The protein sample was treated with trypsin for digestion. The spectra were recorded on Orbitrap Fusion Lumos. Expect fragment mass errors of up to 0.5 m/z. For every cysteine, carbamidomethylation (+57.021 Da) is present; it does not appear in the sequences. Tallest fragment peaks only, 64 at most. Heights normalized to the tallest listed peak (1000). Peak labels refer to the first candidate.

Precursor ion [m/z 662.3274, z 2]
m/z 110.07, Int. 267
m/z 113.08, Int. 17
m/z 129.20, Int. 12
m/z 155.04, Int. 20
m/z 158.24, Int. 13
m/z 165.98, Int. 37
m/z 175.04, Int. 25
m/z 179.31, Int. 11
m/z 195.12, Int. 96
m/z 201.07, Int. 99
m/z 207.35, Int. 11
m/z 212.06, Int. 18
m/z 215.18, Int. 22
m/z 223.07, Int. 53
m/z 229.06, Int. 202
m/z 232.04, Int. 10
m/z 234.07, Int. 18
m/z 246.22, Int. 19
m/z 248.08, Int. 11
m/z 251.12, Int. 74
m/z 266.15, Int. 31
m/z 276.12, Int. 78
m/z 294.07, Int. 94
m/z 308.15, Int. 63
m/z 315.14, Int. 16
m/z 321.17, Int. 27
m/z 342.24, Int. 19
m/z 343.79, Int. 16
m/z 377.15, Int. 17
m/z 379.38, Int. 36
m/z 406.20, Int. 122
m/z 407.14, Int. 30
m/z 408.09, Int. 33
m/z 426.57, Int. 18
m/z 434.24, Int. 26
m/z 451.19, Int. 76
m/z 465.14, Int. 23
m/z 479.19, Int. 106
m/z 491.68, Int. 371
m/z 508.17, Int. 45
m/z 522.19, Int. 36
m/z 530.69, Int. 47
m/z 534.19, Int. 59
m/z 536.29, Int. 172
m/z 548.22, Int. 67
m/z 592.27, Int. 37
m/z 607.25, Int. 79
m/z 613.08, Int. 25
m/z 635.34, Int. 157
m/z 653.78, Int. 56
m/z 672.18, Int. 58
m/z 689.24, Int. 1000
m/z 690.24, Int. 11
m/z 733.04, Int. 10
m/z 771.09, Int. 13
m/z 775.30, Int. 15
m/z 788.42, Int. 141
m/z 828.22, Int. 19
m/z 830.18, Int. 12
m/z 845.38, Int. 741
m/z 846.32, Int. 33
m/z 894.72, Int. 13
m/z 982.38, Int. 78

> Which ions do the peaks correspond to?
mz,ion
175.04,y1
406.20,y3
592.27,y5
689.24,y6
788.42,y7
845.38,y8
982.38,y9
491.68,y9++
548.22,y10++
229.06,b2
479.19,b4
536.29,b5
635.34,b6
672.18,y6-NH3
201.07,a2
451.19,a4
607.25,a6
110.07,imm H
407.14,y3 isotope
690.24,y6 isotope
846.32,y8 isotope

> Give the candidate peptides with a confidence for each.
#1 VEIHGVPADCAR: 99%

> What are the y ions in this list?
y1, y3, y5, y6, y7, y8, y9 and y10.